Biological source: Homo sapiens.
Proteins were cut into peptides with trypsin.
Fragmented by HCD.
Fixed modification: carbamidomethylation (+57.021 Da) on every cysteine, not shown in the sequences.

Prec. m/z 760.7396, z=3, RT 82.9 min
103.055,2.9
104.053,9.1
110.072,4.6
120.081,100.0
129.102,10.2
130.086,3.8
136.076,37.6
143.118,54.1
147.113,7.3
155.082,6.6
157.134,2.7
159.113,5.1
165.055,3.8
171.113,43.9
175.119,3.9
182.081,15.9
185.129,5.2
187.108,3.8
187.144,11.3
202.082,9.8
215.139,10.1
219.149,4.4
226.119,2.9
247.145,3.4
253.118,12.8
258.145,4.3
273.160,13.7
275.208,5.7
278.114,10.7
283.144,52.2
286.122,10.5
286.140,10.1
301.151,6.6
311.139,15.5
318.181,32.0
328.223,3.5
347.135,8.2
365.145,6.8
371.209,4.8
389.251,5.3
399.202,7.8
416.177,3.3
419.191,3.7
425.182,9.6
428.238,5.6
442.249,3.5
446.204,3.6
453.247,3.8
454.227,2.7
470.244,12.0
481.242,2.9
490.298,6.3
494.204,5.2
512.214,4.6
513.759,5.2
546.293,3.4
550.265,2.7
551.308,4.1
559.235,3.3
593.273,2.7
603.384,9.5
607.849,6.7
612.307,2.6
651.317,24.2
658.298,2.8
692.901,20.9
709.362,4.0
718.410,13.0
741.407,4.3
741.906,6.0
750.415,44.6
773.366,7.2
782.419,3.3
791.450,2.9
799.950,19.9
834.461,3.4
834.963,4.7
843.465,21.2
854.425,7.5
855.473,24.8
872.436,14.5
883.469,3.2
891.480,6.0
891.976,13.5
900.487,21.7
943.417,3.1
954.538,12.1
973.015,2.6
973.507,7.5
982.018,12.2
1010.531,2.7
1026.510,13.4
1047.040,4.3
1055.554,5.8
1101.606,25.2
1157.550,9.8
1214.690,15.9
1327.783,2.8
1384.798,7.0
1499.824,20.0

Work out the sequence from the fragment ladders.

Precursor: m/z 760.7396; charge: 3+; neutral mass: 2279.197 Da.

Starting from water plus a proton (19.018), the y series reads from the C-terminus:
y1 147.113: +128.095 = K
y2 275.208: +128.095 = K
y3 389.251: +114.043 = N
y4 490.298: +101.047 = T
y5 603.384: +113.086 = L/I
y6 718.410: +115.026 = D
y7 855.473: +137.063 = H
y8 954.538: +99.065 = V
y9 1101.606: +147.068 = F
y10 1214.690: +113.084 = L/I
y11 1327.783: +113.093 = L/I
y12 1384.798: +57.015 = G
y13 1499.824: +115.026 = maybe D
Step from the last y ion to MH+: 780.38 = unidentified residues

b series, reading in from the N-terminus, initial value a proton (1.007):
b2 171.113: +170.106 = a gap that fits A + V, or G + L/I (order open)
b3 318.181: +147.068 = F
b4 481.242: +163.061 = Y

Joining the ladders at b 481.242 and y 1499.824: 300.15 = unidentified residues

Result: [170.106 Da]FY[300.15 Da][115.026 Da]GLLFVHDLTNKK, incomplete where a mass is shown. L stands for leucine or isoleucine, which have the same mass.

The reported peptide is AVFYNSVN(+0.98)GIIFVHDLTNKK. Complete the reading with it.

AV accounts for the 170.106 gap (calc. 170.106).
NSV accounts for the 300.15 gap (calc. 300.143).
N(+0.98) accounts for the 115.026 gap (calc. 115.027).
Peptide mass: 2279.195 Da (calculated).

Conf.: 0.99
Marked peaks: imm(H) 110.072, imm(F) 120.081, y1-H2O 129.102, y1-NH3 130.086, imm(Y) 136.076, a2 143.118, y1 147.113, internal SV-CO 159.113, b2 171.113, internal SV 187.108, internal LT-CO 187.144, internal NS 202.082, internal LT 215.139, internal VF-CO 219.149, internal VF 247.145, y2 275.208, internal YN 278.114, internal FY-CO 283.144, internal N(+0.98)GI 286.140, internal NSV 301.151, internal FY 311.139, b3 318.181, internal YNS-H2O 347.135, internal YNS 365.145, y3 389.251, internal NSVN(+0.98) 416.177, internal FYN 425.182, y7 2+ 428.238, a4 453.247, b4 481.242, y4 490.298, internal FYNS 512.214, y9 2+ 551.308, y5 603.384, y10 2+ 607.849, y12 2+ 692.901, y6 718.410, y13-H2O 2+ 741.407, y13-NH3 2+ 741.906, y13 2+ 750.415, y14 2+ 799.950, y15-H2O 2+ 834.461, y15-H2O 2+ M+1 834.963, y15 2+ 843.465, y7 855.473, y16-H2O 2+ 891.480, y16-NH3 2+ 891.976, y16 2+ 900.487, y8 954.538, y17-H2O 2+ 973.015, y17-NH3 2+ 973.507, y17 2+ 982.018, y18-NH3 2+ 1047.040, y18 2+ 1055.554, y9 1101.606, y10 1214.690, y11 1327.783, y12 1384.798, y13 1499.824